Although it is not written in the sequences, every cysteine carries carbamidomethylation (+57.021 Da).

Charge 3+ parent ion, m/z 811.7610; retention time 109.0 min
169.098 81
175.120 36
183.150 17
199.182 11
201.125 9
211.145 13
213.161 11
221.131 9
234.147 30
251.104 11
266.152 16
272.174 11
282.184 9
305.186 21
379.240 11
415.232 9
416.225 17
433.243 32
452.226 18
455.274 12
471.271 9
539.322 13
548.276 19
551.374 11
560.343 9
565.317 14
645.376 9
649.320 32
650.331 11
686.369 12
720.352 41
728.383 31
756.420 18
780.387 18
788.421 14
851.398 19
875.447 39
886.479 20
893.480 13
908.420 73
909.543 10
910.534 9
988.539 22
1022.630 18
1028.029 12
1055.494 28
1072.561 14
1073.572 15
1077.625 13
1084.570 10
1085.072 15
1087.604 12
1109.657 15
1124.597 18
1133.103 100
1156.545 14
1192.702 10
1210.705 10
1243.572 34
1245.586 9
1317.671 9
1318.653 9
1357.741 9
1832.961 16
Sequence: APPLALRPNFISTFGMATDQASK
Probability: 99%
Modifications: none; Elemental formula: C109H173N29O32S; Matched intensity: 55%; Bonds covered: 15 of 22; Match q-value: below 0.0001; Taxon: Bombyx mori
Interpreted peaks: 1133.103: y21²⁺, 169.098: b2, 908.420: y9, 720.352: y7, 1243.572: y12, 433.243: y4, 649.320: y6, 234.147: y2, 1055.494: y10, 305.186: y3, 548.276: y5, 851.398: y8, 183.150: int(PL-CO), 266.152: b3, 1085.072: y20²⁺ isotope, 1156.545: y11, 211.145: int(PL), 539.322: b10²⁺, 1077.625: b10, 1028.029: y19²⁺, 379.240: b4, 551.374: int(PLALR), 1084.570: y20²⁺, 415.232: y4-H2O, 201.125: int(IS), 282.184: int(PLA)

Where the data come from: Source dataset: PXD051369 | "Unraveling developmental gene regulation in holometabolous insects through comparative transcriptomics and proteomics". The specimen is from Bombyx mori. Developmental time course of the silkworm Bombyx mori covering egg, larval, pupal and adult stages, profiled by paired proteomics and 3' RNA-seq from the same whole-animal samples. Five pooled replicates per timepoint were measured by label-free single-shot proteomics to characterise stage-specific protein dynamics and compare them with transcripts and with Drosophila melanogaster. Protein cleavage by trypsin. Spectra from Orbitrap Exploris 480, fragmentation method HCD.